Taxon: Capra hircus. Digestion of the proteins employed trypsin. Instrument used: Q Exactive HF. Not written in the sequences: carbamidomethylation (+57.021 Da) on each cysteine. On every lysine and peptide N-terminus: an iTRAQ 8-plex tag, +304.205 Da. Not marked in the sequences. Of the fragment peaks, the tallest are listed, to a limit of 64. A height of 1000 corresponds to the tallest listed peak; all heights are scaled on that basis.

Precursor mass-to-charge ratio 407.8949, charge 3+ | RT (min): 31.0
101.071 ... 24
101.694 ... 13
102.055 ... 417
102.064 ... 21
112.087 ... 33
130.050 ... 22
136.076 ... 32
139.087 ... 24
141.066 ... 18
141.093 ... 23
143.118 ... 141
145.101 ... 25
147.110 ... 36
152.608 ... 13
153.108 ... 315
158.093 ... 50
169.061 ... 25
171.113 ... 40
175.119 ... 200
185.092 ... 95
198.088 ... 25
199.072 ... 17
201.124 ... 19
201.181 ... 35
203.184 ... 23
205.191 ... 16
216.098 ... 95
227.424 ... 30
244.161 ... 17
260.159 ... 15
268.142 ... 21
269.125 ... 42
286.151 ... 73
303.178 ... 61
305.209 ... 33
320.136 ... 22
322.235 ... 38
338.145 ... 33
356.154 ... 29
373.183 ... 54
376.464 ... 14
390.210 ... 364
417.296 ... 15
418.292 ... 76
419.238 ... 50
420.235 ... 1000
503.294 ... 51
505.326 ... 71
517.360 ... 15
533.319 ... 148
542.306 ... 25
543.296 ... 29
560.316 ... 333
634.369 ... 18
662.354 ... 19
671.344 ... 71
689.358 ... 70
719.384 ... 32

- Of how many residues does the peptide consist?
  Length: 8 residues.

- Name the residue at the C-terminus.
  Arginine, written R.

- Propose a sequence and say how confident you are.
  - DLEGLSQR - 0.99

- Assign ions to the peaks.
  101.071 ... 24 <Q immonium>
101.694 ... 13 <?>
102.055 ... 417 <E immonium>
102.064 ... 21 <?>
112.087 ... 33 <R-NH3 immonium>
130.050 ... 22 <?>
136.076 ... 32 <?>
139.087 ... 24 <?>
141.066 ... 18 <?>
141.093 ... 23 <?>
143.118 ... 141 <int. GL-CO>
145.101 ... 25 <?>
147.110 ... 36 <?>
152.608 ... 13 <?>
153.108 ... 315 <?>
158.093 ... 50 <y(1)-NH3>
169.061 ... 25 <?>
171.113 ... 40 <int. GL>
175.119 ... 200 <y(1)>
185.092 ... 95 <?>
198.088 ... 25 <int. SQ-H2O>
199.072 ... 17 <?>
201.124 ... 19 <int. LS>
201.181 ... 35 <?>
203.184 ... 23 <?>
205.191 ... 16 <?>
216.098 ... 95 <int. SQ>
227.424 ... 30 <?>
244.161 ... 17 <?>
260.159 ... 15 <?>
268.142 ... 21 <?>
269.125 ... 42 <?>
286.151 ... 73 <y(2)-NH3>
303.178 ... 61 <y(2)>
305.209 ... 33 <?>
320.136 ... 22 <?>
322.235 ... 38 <?>
338.145 ... 33 <?>
356.154 ... 29 <?>
373.183 ... 54 <y(3)-NH3>
376.464 ... 14 <?>
390.210 ... 364 <y(3)>
417.296 ... 15 <?>
418.292 ... 76 <?>
419.238 ... 50 <?>
420.235 ... 1000 <b(1)>
503.294 ... 51 <y(4)>
505.326 ... 71 <a(2)>
517.360 ... 15 <?>
533.319 ... 148 <b(2)>
542.306 ... 25 <y(5)-H2O>
543.296 ... 29 <?>
560.316 ... 333 <y(5)>
634.369 ... 18 <a(3)>
662.354 ... 19 <?>
671.344 ... 71 <y(6)-H2O>
689.358 ... 70 <y(6)>
719.384 ... 32 <b(4)>

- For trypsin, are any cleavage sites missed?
  Zero missed sites.

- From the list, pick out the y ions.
  y1, y2, y3, y4, y5 and y6.